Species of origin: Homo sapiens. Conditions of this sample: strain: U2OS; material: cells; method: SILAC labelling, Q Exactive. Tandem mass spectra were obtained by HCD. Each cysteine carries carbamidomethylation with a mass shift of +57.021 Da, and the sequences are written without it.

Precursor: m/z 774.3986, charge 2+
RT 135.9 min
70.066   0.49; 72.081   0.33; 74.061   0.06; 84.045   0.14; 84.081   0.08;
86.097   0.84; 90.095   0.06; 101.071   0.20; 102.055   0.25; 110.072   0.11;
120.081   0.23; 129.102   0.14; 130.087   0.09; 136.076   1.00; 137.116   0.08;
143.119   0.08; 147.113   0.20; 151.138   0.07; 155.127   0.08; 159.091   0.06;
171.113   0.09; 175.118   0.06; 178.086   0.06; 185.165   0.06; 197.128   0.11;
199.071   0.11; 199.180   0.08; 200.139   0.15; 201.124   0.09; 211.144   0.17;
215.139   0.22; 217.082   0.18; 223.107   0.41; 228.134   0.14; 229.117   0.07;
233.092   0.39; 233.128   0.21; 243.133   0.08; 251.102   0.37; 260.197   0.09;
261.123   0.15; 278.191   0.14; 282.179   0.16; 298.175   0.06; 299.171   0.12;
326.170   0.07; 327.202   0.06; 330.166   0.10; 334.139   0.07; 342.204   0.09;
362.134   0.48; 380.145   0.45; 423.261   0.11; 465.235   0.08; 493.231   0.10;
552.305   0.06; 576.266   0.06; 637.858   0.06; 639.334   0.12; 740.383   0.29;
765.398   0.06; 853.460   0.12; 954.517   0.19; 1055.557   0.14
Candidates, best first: {"YSELTTLTSQ(deam)YIK": "99%"}
Monoisotopic mass: 1546.7767 Da | Mass error: +3.9 ppm | Share of listed intensity explained: 64% | Protein match: Plectin (PLEC, Q15149) | Residues: 1460-1472 | Protein's organism: Homo sapiens | Precursor neutral mass: 1546.783 Da | Residues the ladder does not order: Y1-S2
Ion assignments:
- 74.061: immonium T
- 84.045: immonium E-H2O
- 84.081: immonium K-NH3
- 86.097: immonium L/I
- 102.055: immonium E
- 129.102: y1-H2O
- 130.087: y1-NH3
- 136.076: immonium Y
- 147.113: y1
- 197.128: LT-H2O internal
- 199.071: SE-H2O internal
- 215.139: LT internal
- 217.082: SE internal
- 223.107: a2
- 233.092: b2-H2O
- 243.133: EL internal
- 251.102: b2
- 260.197: y2
- 330.166: SEL internal
- 362.134: b3-H2O
- 380.145: b3
- 423.261: y3
- 465.235: a4
- 493.231: b4
- 552.305: y4
- 576.266: b5-H2O
- 639.334: y5
- 740.383: y6
- 765.398: precursor-H2O 2+
- 853.460: y7
- 954.517: y8
- 1055.557: y9